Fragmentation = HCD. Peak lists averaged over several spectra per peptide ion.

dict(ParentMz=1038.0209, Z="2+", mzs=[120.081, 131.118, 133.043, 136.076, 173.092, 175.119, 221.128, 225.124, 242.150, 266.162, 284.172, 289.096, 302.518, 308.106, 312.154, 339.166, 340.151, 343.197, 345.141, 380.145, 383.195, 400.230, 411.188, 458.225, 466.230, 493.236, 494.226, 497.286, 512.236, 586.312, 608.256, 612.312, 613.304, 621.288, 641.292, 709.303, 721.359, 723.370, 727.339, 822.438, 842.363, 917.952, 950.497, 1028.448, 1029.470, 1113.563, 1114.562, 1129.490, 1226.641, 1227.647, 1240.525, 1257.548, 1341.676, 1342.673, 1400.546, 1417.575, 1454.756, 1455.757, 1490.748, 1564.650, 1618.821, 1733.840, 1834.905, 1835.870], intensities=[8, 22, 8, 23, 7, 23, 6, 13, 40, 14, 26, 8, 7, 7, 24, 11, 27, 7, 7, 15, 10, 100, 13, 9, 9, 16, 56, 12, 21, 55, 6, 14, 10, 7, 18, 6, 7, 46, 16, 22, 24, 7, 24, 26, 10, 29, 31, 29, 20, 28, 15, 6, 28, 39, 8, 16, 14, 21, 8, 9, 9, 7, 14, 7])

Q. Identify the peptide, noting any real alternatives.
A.
1. LQTDYLDLYQVHWPQR (prob. 99%)

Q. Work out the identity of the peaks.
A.
immonium Y: 136.076
y1: 175.119
b2-NH3: 225.124
b2: 242.150
b3: 343.197
internal QTD: 345.141
internal TDY: 380.145
y3: 400.230
b4: 458.225
internal TDYL: 493.236
y4: 586.312
b5: 621.288
y5: 723.370
y6: 822.438
y7: 950.497
y8: 1113.563
y8 M+1: 1114.562
y9: 1226.641
y9 M+1: 1227.647
y10: 1341.676
y10 M+1: 1342.673
y11: 1454.756
y11 M+1: 1455.757

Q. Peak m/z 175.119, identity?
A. You are looking at y1 at m/z 175.119, which corresponds to the last residue (R), charge 1+.